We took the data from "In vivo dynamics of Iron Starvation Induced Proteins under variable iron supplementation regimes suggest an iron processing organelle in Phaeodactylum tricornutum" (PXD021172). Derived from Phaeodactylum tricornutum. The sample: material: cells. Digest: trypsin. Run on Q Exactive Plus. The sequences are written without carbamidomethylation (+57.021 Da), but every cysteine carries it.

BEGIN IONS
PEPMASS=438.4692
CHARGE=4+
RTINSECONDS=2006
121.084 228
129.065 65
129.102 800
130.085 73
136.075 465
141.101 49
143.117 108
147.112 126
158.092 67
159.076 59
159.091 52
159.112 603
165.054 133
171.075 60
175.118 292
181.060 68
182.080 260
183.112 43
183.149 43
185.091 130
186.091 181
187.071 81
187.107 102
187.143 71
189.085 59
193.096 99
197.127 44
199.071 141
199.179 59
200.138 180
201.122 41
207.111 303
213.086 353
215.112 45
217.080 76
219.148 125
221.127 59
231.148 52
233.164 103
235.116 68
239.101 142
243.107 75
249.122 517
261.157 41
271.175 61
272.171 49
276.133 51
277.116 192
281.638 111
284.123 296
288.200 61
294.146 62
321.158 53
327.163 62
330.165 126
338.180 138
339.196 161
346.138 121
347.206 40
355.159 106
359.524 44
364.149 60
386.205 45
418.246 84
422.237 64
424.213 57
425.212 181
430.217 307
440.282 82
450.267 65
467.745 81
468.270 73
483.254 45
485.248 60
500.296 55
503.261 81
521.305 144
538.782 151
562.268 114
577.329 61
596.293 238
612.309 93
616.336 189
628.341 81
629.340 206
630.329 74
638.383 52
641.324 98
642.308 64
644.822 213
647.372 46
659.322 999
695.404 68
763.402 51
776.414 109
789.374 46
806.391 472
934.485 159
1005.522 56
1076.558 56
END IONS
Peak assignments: 175.12 [y1] | 338.18 [y2] | 425.21 [y3] | 562.27 [y4] | 281.64 [y4^2] | 659.32 [y5] | 330.17 [y5^2] | 806.39 [y6] | 934.49 [y7] | 467.75 [y7^2] | 1005.52 [y8] | 503.26 [y8^2] | 1076.56 [y9] | 538.78 [y9^2] | 359.52 [y9^3] | 596.29 [y10^2] | 644.82 [y11^2] | 430.22 [y11^3] | 277.12 [b2] | 364.15 [b3] | 158.09 [y1-NH3] | 321.16 [y2-NH3] | 346.14 [b3-H2O] | 249.12 [a2] | 159.08 [internal DA-CO] | 159.11 [internal SV-CO] | 185.09 [internal PD-CO] | 187.07 [internal DA] | 187.11 [internal SV] | 189.09 [internal ES-CO] | 197.13 [internal VP] | 199.07 [internal ES-H2O] | 200.14 [internal AK] | 213.09 [internal PD] | 217.08 [internal ES] | 235.12 [internal PH] | 271.18 [internal AAK] | 284.12 [internal PDA] | 347.21 [internal AKF] | 355.16 [internal PDAA] | 483.25 [internal PDAAK] | 136.08 [Y immonium]
Call: FESVPDAAKFPHSYR (confidence 0.99)
Formula: C81H115N21O23 | Calculated monoisotopic mass: 1749.8475 Da | Share of listed intensity explained: 57% | Bond coverage: 13 of 14 | Protein's organism: Phaeodactylum tricornutum | Precursor neutral mass: 1749.848 Da